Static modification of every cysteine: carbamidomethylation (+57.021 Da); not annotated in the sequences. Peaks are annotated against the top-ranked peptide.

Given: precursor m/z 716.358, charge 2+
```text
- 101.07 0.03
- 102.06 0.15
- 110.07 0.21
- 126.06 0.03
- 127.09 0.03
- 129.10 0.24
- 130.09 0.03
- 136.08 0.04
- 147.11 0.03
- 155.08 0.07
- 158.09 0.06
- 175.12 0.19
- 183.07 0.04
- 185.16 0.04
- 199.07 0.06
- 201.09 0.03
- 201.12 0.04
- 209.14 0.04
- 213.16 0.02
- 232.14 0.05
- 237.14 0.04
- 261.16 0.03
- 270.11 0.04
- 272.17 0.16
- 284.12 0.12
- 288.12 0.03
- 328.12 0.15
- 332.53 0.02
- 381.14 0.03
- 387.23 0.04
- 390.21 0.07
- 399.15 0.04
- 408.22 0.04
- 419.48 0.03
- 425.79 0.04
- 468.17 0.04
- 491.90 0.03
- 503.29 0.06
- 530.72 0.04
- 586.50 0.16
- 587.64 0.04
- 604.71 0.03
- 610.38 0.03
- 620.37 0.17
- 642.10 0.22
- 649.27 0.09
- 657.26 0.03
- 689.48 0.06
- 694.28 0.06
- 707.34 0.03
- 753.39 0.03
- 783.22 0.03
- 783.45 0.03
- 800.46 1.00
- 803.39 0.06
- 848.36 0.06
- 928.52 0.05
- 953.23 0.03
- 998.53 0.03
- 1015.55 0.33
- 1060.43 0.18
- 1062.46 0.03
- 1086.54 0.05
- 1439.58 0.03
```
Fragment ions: y(1) +R at 175.12 | y(3) +QS at 390.21 | y(4) +I at 503.29 | y(7) +PTV at 800.46 | y(8) +Q at 928.52 | y(9) +S at 1015.55 | y(1)-NH3 at 158.09 | y(9)-NH3 at 998.53 | b(2)-H2O at 199.07 | b(3)-H2O at 328.12 | b(4)-H2O at 399.15 | a(1) at 102.06 | internal VI-CO at 185.16 | internal EA at 201.09 | internal TV at 201.12 | internal VI at 213.16 | internal SEA-H2O at 270.11 | internal SEA at 288.12 | imm. Q at 101.07
Suggested sequence: ESEASQPTVIQSR (99%)
Calculated mass: 1430.7001 Da
Bonds covered: 6 of 12
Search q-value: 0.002
Precursor neutral mass: 1430.701 Da
Order not fixed by the main ion series: E1-A4, P7-V9, Q11-S12

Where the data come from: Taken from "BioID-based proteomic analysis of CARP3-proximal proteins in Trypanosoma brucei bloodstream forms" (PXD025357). Material from Trypanosoma brucei was analysed. The sample: material: cells; time: bloodstream form. Proteolytic enzyme: trypsin. Spectra were acquired on Q Exactive. These are deconvoluted peaks, so an ion of higher charge, the precursor included, can appear at its 1+ m/z.